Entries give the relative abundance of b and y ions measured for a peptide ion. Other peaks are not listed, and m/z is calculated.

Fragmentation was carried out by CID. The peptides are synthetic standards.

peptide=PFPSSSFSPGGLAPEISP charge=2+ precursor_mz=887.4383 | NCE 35
#1 316.187 24 [y3]
#2 516.245 36 [b5]
#3 542.282 602 [y5]
#4 613.319 469 [y6]
#5 726.403 24 [y7]
#6 783.425 24 [y8]
#7 837.378 397 [b8]
#8 840.446 60 [y9]
#9 934.430 36 [b9]
#10 937.499 433 [y10]
#11 991.452 24 [b10]
#12 1048.473 24 [b11]
#13 1161.557 626 [b12]
#14 1232.595 999 [b13]
#15 1329.647 24 [b14]
#16 1458.690 24 [b15]
#17 1571.774 301 [b16]
#18 1658.806 60 [b17]

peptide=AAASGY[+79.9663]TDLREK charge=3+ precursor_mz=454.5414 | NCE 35
#1 143.081 50 [b2]
#2 214.119 20 [b3]
#3 273.174 30 [y4 2+]
#4 301.151 10 [b4]
#5 531.237 100 [y8 2+]
#6 574.753 260 [y9 2+]
#7 601.202 100 [b6]
#8 610.271 999 [y10 2+]
#9 645.790 50 [y11 2+]

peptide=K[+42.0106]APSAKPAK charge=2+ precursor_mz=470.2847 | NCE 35
#1 147.113 20 [y1]
#2 213.621 190 [b4 2+]
#3 242.150 310 [b2]
#4 257.671 10 [y5 2+]
#5 313.187 10 [b6 2+]
#6 315.203 40 [y3]
#7 339.203 10 [b3]
#8 349.713 60 [y7 2+]
#9 361.713 20 [b7 2+]
#10 385.232 30 [y8 2+]
#11 397.232 30 [b8 2+]
#12 426.235 40 [b4]
#13 443.298 90 [y4]
#14 497.272 60 [b5]
#15 514.335 10 [y5]
#16 601.367 60 [y6]
#17 625.367 10 [b6]
#18 698.420 999 [y7]
#19 769.457 20 [y8]
#20 793.457 20 [b8]